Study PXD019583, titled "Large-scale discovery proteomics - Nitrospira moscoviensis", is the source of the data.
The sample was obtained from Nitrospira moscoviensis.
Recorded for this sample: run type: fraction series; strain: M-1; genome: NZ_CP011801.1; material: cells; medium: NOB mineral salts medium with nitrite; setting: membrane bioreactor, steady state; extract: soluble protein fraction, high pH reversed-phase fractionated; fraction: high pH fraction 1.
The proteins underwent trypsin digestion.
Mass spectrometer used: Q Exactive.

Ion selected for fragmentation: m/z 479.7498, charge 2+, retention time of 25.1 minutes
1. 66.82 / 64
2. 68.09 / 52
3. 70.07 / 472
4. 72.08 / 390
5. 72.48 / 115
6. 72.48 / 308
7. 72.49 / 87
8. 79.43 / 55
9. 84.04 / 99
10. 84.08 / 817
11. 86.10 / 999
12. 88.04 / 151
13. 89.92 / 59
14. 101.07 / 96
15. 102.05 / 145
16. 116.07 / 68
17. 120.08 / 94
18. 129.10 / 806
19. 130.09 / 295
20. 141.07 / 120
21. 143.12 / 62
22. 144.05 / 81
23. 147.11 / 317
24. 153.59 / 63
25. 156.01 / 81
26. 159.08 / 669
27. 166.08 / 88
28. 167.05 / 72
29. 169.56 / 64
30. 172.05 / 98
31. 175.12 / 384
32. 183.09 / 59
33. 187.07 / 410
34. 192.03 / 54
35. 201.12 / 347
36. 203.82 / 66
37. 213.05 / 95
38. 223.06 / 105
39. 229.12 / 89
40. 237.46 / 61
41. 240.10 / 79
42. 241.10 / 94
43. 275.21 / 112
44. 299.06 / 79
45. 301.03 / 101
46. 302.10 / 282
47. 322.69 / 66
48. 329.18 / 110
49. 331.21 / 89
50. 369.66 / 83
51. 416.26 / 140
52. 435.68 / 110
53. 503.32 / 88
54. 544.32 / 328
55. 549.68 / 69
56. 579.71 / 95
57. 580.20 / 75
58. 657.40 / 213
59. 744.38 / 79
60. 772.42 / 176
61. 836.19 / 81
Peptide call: DADIQQIR - 0.95
Mods: none
Intensity explained: 34%
Bonds covered: 5 of 7
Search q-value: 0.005
Precursor neutral mass: 957.485 Da
Stretches of unproven order: D1-A2, Q6-I7
Fragment annotation:
imm(Q-NH3): 84.04
imm(L/I): 86.10
a1: 88.04
imm(Q): 101.07
a2: 159.08
y1: 175.12
b2: 187.07
b3: 302.10
y3: 416.26
y4: 544.32
y5: 657.40